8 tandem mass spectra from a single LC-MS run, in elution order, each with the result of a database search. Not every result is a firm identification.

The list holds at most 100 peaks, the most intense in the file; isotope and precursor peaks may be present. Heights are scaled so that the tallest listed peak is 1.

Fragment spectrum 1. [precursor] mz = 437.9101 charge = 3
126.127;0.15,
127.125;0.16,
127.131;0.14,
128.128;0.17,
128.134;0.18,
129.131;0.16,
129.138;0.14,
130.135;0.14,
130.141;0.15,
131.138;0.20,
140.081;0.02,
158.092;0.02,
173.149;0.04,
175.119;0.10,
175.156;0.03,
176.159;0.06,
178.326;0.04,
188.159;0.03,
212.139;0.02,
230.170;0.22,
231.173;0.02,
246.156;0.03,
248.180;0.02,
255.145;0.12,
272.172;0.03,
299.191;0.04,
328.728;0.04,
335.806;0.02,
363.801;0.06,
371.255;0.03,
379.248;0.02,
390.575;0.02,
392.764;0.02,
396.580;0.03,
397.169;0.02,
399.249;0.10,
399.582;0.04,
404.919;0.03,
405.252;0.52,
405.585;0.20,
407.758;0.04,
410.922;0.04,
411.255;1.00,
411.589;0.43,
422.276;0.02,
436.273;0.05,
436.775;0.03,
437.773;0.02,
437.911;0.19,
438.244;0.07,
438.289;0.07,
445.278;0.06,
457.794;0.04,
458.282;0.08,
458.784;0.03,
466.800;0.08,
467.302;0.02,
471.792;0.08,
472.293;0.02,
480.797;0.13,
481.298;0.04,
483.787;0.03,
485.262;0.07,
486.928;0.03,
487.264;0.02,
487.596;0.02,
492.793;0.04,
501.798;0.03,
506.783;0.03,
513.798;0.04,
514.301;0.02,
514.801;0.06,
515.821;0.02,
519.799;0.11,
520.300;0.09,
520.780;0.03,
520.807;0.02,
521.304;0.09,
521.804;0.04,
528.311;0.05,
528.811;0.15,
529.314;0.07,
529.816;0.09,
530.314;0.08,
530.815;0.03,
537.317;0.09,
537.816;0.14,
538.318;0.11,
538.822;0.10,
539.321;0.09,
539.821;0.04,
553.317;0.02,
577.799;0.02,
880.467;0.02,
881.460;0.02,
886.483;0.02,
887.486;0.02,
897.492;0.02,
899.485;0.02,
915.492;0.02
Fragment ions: 126.13: reporter ion, 127.13: reporter ion, 127.13: reporter ion, 128.13: reporter ion, 128.13: reporter ion, 129.13: reporter ion, 129.14: reporter ion, 130.14: reporter ion, 130.14: reporter ion, 131.14: reporter ion, 158.09: y1-NH3, 175.12: y1, 230.17: whole tag, 231.17: whole tag iso1, 255.15: y2-NH3, 272.17: y2, 379.25: y5^2, 397.17: b1, 399.25: y6-NH3^2, 405.25: precursor-H3PO4^3, 405.59: precursor-H3PO4^3 iso1, 407.76: y6^2, 436.27: b5-H3PO4^2, 436.78: b5-H3PO4^2 iso1, 437.91: precursor^3, 438.24: precursor^3 iso1, 458.28: y7^2, 458.78: y7^2 iso1, 471.79: b6-H3PO4^2, 472.29: b6-H3PO4^2 iso1, 485.26: b5^2, 520.78: b6^2
Rank 1: [TMT6plex]-S[Phospho]TGGK[TMT6plex]APR
Confidence in the match: low, 60%
Other candidates: [TMT6plex]-ST[Phospho]GGK[TMT6plex]APR [low, 40%]
The site of the modification is ambiguous.

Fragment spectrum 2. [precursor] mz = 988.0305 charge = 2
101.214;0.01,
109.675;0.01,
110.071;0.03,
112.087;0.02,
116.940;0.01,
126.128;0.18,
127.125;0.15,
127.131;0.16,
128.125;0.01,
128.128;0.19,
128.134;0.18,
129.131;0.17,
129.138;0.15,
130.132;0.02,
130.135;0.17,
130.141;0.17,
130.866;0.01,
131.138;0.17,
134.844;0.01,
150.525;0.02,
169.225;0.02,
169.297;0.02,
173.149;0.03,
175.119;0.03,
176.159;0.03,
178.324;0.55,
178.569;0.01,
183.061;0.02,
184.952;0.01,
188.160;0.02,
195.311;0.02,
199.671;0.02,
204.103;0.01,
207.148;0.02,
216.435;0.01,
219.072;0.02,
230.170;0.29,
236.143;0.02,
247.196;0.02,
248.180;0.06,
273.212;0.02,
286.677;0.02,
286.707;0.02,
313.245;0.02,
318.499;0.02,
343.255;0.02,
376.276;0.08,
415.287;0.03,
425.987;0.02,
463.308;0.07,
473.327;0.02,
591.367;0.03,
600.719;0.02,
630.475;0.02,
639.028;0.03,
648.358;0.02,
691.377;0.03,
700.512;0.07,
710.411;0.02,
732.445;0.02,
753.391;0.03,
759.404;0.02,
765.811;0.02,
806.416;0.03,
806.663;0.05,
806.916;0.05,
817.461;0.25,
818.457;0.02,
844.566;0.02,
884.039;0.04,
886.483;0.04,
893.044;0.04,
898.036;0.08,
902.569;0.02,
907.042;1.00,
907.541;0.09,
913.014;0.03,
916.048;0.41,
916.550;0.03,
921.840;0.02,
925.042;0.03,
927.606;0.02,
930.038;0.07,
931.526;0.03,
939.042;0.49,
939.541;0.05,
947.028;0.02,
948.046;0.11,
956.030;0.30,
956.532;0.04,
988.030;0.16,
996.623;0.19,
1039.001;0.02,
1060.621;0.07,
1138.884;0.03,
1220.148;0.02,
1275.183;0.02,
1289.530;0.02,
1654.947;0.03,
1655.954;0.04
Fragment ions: 126.13: reporter ion, 127.13: reporter ion, 127.13: reporter ion, 128.13: reporter ion, 128.13: reporter ion, 128.13: reporter ion, 129.13: reporter ion, 129.14: reporter ion, 130.13: reporter ion, 130.14: reporter ion, 130.14: reporter ion, 131.14: reporter ion, 230.17: whole tag, 343.26: b1, 376.28: y1, 463.31: y2, 591.37: y3, 700.51: b2, 817.46: y5, 844.57: b4, 886.48: y6-H3PO4, 927.61: b5-CH4SO, 939.04: precursor-H3PO4^2, 939.54: precursor-H3PO4^2 iso1, 956.03: precursor-CH4SO^2, 956.53: precursor-CH4SO^2 iso1, 988.03: precursor^2, 1060.62: b6-H3PO4
Rank 1: [TMT6plex]-LK[TMT6plex]SGM[Oxidation]S[Phospho]PEQSK[TMT6plex]
Confidence in the match: high, 98%

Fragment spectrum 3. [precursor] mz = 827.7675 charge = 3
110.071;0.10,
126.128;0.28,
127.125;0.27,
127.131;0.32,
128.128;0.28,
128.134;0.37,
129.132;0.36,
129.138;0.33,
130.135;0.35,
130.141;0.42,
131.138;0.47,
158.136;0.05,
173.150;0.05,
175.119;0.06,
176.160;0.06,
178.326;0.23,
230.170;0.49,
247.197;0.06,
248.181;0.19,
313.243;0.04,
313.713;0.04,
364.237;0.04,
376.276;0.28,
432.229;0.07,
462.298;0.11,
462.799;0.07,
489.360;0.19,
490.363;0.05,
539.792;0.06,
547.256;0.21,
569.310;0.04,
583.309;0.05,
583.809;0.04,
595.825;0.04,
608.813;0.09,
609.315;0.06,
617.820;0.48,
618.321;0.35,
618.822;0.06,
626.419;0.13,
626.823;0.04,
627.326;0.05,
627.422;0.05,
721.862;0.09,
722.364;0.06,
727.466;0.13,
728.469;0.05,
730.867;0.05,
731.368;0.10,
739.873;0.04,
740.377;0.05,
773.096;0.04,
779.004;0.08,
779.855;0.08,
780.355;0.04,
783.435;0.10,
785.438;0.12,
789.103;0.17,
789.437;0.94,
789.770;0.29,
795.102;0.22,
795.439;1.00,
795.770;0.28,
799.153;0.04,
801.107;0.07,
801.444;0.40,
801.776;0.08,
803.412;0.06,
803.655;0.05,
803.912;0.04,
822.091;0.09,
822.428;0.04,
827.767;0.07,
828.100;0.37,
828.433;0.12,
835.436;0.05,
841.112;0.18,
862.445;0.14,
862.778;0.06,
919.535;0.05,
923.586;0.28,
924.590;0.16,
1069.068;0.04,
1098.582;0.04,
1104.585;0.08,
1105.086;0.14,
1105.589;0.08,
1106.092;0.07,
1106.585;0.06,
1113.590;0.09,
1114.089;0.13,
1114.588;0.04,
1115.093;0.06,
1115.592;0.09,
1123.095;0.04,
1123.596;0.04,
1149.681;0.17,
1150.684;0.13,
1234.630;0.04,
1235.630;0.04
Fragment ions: 110.07: Imm-H, 126.13: reporter ion, 127.13: reporter ion, 127.13: reporter ion, 128.13: reporter ion, 128.13: reporter ion, 129.13: reporter ion, 129.14: reporter ion, 130.14: reporter ion, 130.14: reporter ion, 131.14: reporter ion, 230.17: whole tag, 313.71: y3^2, 364.24: y4^2, 376.28: y1, 432.23: b2, 462.30: y6^2, 462.80: y6^2 iso1, 489.36: y2, 490.36: y2 iso1, 539.79: b6^2, 547.26: b3, 583.31: b7^2, 583.81: b7^2 iso1, 617.82: b8-H3PO4^2, 618.32: b8-H3PO4^2 iso1, 618.82: b8-H3PO4^2 iso2, 626.42: y3, 627.42: y3 iso1, 722.36: y15^3, 727.47: y4, 728.47: y4 iso1, 730.87: b10-H3PO4^2, 779.86: b10^2, 780.36: b10^2 iso1, 795.10: precursor-H3PO4^3, 822.09: precursor-NH3^3, 822.43: precursor-NH3^3 iso1, 827.77: precursor^3, 923.59: y6, 924.59: y6 iso1, 1149.68: y8, 1150.68: y8 iso1, 1234.63: b8-H3PO4, 1235.63: b8-H3PO4 iso1
Rank 1: [TMT6plex]-SDDSK[TMT6plex]SSS[Phospho]PEPVTHLK[TMT6plex]
Confidence in the match: fairly high, 95%

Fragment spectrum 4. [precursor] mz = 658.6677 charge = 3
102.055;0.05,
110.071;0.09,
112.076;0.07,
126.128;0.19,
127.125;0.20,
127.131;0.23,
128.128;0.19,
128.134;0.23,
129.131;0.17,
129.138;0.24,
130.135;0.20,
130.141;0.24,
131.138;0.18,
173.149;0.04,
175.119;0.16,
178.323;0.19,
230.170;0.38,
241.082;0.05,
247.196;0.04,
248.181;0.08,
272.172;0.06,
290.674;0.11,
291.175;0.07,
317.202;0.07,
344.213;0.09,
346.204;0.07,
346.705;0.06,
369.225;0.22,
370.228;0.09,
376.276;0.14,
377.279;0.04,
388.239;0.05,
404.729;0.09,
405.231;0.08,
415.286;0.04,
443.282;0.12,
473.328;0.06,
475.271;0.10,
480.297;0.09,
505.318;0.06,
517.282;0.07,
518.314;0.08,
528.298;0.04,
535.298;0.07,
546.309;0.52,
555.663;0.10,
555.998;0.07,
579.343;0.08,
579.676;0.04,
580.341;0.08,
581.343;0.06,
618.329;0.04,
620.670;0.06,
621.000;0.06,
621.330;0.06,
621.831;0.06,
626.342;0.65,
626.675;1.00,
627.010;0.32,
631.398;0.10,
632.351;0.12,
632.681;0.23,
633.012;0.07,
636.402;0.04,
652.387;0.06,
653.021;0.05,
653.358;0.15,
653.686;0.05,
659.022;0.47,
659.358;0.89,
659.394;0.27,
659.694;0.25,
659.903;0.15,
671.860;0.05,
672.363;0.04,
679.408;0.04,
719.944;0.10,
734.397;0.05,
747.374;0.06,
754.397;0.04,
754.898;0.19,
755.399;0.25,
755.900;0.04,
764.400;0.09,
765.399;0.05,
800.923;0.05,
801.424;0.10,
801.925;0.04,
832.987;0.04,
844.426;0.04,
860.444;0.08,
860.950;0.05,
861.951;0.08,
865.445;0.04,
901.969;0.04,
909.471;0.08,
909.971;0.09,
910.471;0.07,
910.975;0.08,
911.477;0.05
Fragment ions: 102.06: Imm-E, 110.07: Imm-H, 126.13: reporter ion, 127.13: reporter ion, 127.13: reporter ion, 128.13: reporter ion, 128.13: reporter ion, 129.13: reporter ion, 129.14: reporter ion, 130.14: reporter ion, 130.14: reporter ion, 131.14: reporter ion, 175.12: y1, 230.17: whole tag, 272.17: y2, 290.67: b3^2, 291.18: b3^2 iso1, 344.21: b1, 346.20: y6-H3PO4^2, 369.23: y3, 370.23: y3 iso1, 404.73: b5^2, 405.23: b5^2 iso1, 415.29: a2, 443.28: b2, 535.30: y5-H3PO4, 580.34: b3, 581.34: b3 iso1, 679.41: b4, 754.40: b11-H3PO4^2
Rank 1: [TMT6plex]-NVHVEVYDRPS[Phospho]PPR
Confidence in the match: high, 99%

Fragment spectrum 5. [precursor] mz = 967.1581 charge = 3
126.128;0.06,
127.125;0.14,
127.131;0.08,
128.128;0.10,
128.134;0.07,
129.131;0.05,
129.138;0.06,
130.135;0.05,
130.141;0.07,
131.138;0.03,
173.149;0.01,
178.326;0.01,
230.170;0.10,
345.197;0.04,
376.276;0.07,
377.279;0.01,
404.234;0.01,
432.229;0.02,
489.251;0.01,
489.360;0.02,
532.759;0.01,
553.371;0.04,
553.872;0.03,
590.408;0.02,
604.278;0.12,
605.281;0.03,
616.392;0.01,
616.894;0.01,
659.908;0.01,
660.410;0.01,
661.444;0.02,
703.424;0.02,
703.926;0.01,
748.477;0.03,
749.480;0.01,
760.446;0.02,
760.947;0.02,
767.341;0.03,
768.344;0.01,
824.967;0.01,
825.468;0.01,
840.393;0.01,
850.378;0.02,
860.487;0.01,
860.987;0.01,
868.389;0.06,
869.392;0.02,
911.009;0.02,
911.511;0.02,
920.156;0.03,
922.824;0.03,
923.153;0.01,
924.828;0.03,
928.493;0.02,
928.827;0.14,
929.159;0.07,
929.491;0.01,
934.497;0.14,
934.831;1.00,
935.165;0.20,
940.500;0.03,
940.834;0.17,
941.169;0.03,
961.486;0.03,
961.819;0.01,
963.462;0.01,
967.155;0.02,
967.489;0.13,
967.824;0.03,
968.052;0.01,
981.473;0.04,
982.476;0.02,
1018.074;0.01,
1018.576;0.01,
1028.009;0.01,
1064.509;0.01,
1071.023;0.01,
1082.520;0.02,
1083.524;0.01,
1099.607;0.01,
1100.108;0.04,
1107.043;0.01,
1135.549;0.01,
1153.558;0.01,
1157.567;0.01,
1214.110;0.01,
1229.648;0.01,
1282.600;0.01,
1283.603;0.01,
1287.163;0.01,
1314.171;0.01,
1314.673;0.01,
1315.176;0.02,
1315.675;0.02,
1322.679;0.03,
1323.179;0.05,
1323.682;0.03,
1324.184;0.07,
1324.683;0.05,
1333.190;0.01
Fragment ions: 126.13: reporter ion, 127.13: reporter ion, 127.13: reporter ion, 128.13: reporter ion, 128.13: reporter ion, 129.13: reporter ion, 129.14: reporter ion, 130.14: reporter ion, 130.14: reporter ion, 131.14: reporter ion, 230.17: whole tag, 345.20: b1, 376.28: y1, 377.28: y1 iso1, 404.23: a2, 432.23: b2, 489.25: b3, 489.36: y2, 553.37: y6^2, 553.87: y6^2 iso1, 590.41: y3, 604.28: b4, 605.28: b4 iso1, 616.39: y8-H3PO4^2, 616.89: y8-H3PO4^2 iso1, 659.91: y9-H3PO4^2, 660.41: y9-H3PO4^2 iso1, 661.44: y4, 703.42: y10-H3PO4^2, 703.93: y10-H3PO4^2 iso1, 748.48: y5, 749.48: y5 iso1, 760.45: y11-H3PO4^2, 760.95: y11-H3PO4^2 iso1, 767.34: b5, 768.34: b5 iso1, 824.97: y12-H3PO4^2, 825.47: y12-H3PO4^2 iso1, 840.39: a6, 850.38: b6-H2O, 860.49: y13-H3PO4^2, 860.99: y13-H3PO4^2 iso1, 868.39: b6, 869.39: b6 iso1, 911.01: y14-H3PO4^2, 911.51: y14-H3PO4^2 iso1, 934.50: precursor-H3PO4^3, 961.49: precursor-NH3^3, 961.82: precursor-NH3^3 iso1, 963.46: b7-H2O, 967.16: precursor^3, 981.47: b7, 982.48: b7 iso1, 1018.07: y16-H3PO4^2, 1018.58: y16-H3PO4^2 iso1, 1064.51: b8-H2O, 1071.02: b17-H3PO4^2, 1082.52: b8, 1083.52: b8 iso1, 1099.61: y17-H3PO4^2, 1135.55: b9-H2O, 1153.56: b9, 1282.60: b10, 1283.60: b10 iso1
Rank 1: [TMT6plex]-DSGDYTITAENSSGS[Phospho]K[TMT6plex]SATIK[TMT6plex]
Confidence in the match: medium, 75%
Other candidates: [TMT6plex]-DSGDYTITAENSS[Phospho]GSK[TMT6plex]SATIK[TMT6plex] [very low, 20%]
The site of the modification is ambiguous.

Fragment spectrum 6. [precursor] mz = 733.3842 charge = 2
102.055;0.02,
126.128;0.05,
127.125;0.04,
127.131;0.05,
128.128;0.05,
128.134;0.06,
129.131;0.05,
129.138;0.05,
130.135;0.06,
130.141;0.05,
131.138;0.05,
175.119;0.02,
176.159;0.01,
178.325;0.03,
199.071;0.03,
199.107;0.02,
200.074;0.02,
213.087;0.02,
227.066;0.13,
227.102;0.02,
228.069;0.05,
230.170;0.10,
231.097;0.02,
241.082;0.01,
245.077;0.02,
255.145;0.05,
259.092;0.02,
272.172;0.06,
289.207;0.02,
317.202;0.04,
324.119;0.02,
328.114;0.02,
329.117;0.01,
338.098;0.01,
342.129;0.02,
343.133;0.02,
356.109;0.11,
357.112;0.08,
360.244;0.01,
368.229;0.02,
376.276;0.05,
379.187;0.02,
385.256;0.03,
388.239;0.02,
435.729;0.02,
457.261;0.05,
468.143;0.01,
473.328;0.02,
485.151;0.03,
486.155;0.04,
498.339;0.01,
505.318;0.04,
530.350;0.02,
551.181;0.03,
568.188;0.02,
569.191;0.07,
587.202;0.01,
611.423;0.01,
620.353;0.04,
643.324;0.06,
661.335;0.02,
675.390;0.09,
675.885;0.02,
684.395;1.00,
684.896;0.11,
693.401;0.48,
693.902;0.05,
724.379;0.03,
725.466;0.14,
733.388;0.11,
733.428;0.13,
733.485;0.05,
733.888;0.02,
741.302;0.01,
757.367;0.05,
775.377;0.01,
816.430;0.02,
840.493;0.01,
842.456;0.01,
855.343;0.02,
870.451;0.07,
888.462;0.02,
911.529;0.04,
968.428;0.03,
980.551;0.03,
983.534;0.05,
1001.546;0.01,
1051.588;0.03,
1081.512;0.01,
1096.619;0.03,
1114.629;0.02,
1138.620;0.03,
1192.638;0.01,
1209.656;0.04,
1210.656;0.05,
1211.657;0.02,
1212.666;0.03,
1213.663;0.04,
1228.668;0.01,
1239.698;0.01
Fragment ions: 126.13: reporter ion, 127.13: reporter ion, 127.13: reporter ion, 128.13: reporter ion, 128.13: reporter ion, 129.13: reporter ion, 129.14: reporter ion, 130.14: reporter ion, 130.14: reporter ion, 131.14: reporter ion, 175.12: y1, 230.17: whole tag, 255.15: y2-NH3, 272.17: y2, 289.21: a1, 317.20: b1, 360.24: a2, 368.23: y3-NH3, 385.26: y3, 388.24: b2, 457.26: b3-H3PO4, 498.34: y4, 611.42: y5, 643.32: b5-H3PO4, 684.40: precursor-H3PO4^2, 684.90: precursor-H3PO4^2 iso1, 724.38: precursor-H2O^2, 725.47: y6, 733.39: precursor^2, 733.89: precursor^2 iso1, 741.30: b5, 757.37: b6-H3PO4, 840.49: y7, 855.34: b6, 870.45: b7-H3PO4, 911.53: y8, 968.43: b7, 980.55: y9-H3PO4, 983.53: b8-H3PO4, 1051.59: y10-H3PO4, 1081.51: b8, 1096.62: b9-H3PO4
Rank 1: [TMT6plex]-SAS[Phospho]ADNLILPR
Confidence in the match: high, 99%

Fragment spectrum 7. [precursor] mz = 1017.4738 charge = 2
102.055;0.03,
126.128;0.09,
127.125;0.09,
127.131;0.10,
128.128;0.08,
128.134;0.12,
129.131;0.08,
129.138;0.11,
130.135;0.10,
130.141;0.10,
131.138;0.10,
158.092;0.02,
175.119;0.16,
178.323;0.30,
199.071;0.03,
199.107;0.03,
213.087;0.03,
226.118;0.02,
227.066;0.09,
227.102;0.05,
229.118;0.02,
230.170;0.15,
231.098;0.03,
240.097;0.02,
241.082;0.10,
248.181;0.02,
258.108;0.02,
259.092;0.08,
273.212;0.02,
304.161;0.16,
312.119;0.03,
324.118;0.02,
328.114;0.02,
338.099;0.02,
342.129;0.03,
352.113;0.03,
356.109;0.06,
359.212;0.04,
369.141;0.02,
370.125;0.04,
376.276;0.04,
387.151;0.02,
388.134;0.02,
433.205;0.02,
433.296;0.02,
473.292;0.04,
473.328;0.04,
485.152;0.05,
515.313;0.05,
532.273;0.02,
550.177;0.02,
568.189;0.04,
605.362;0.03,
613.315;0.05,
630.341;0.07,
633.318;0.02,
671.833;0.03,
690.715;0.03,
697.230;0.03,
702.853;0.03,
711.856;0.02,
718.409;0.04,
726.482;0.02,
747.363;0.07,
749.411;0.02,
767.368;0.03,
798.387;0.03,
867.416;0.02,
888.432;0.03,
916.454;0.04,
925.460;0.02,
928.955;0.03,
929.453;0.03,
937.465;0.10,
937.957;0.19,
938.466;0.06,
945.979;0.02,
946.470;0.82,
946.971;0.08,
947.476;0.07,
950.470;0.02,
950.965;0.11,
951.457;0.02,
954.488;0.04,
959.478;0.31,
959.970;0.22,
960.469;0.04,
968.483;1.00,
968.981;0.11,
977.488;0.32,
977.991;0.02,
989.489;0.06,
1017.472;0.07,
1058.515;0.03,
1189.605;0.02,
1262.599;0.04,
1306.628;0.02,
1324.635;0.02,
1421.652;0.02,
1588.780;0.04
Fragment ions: 102.06: Imm-E, 126.13: reporter ion, 127.13: reporter ion, 127.13: reporter ion, 128.13: reporter ion, 128.13: reporter ion, 129.13: reporter ion, 129.14: reporter ion, 130.14: reporter ion, 130.14: reporter ion, 131.14: reporter ion, 158.09: y1-NH3, 175.12: y1, 230.17: whole tag, 304.16: y2, 359.21: b1, 433.21: y3, 515.31: b2, 532.27: y4, 613.32: b3-NH3, 630.34: b3, 633.32: y5, 702.85: b10-H3PO4^2, 747.36: y6, 968.48: precursor-H3PO4^2, 968.98: precursor-H3PO4^2 iso1, 989.49: y8, 1017.47: precursor^2, 1058.52: y9-H3PO4, 1189.61: b8-H3PO4, 1306.63: y11-H3PO4, 1421.65: y12-H3PO4
Rank 1: [TMT6plex]-ERDFTS[Phospho]LENTVEER
Confidence in the match: fairly high, 90%
Other candidates: [TMT6plex]-ERDFT[Phospho]SLENTVEER [very low, 10%]
The site of the modification is ambiguous.

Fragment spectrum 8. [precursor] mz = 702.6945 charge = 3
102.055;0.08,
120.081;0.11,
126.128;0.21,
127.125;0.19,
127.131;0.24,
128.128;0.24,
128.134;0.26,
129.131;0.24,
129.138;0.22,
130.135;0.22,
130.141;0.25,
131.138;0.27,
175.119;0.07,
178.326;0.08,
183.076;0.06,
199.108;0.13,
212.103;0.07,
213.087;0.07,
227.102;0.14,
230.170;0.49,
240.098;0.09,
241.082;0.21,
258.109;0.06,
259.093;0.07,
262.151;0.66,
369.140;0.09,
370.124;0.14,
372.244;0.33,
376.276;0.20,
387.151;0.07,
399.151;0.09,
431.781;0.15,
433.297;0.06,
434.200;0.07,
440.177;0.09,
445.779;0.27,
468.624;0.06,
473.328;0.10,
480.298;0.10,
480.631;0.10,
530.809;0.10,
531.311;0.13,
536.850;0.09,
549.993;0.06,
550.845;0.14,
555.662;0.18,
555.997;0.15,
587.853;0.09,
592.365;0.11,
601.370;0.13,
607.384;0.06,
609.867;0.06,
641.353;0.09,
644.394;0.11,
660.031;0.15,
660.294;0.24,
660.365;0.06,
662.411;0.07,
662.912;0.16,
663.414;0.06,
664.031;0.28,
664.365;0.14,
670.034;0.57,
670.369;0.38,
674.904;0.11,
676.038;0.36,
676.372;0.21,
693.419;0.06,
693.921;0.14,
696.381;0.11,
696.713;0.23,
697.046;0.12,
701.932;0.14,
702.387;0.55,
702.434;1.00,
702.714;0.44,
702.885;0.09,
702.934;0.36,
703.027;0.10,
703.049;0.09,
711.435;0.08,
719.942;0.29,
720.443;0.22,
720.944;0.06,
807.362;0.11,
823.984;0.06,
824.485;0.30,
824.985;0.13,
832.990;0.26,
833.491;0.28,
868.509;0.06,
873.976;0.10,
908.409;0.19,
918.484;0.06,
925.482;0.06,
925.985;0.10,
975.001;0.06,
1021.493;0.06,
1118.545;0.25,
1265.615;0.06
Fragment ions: 102.06: Imm-E, 120.08: Imm-F, 126.13: reporter ion, 127.13: reporter ion, 127.13: reporter ion, 128.13: reporter ion, 128.13: reporter ion, 129.13: reporter ion, 129.14: reporter ion, 130.14: reporter ion, 130.14: reporter ion, 131.14: reporter ion, 175.12: y1, 230.17: whole tag, 262.15: y2, 372.24: b3-H3PO4^2, 399.15: int. PEGD, 434.20: y4, 445.78: b4-H3PO4^2, 550.85: b6-H3PO4^2, 601.37: b7-H3PO4^2, 641.35: b7-H2O^2, 660.29: y6, 670.03: precursor-H3PO4^3, 670.37: precursor-H3PO4^3 iso1, 674.90: b8-H3PO4^2, 807.36: y7, 873.98: b12-H3PO4^2, 908.41: y8, 1021.49: y9, 1118.55: y10, 1265.62: y11
Rank 1: [TMT6plex]-K[TMT6plex]SS[Phospho]FPLTFPEGDSR
Confidence in the match: fairly high, 90%
Other candidates: [TMT6plex]-K[TMT6plex]S[Phospho]SFPLTFPEGDSR [very low, 5%]
The site of the modification is ambiguous.

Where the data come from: The sample derives from Mus musculus. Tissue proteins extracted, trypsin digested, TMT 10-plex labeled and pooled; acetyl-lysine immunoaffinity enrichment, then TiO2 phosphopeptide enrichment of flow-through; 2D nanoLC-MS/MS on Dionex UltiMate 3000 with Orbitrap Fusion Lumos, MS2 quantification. The proteins had been digested by trypsin. The instrument used was Orbitrap Fusion Lumos.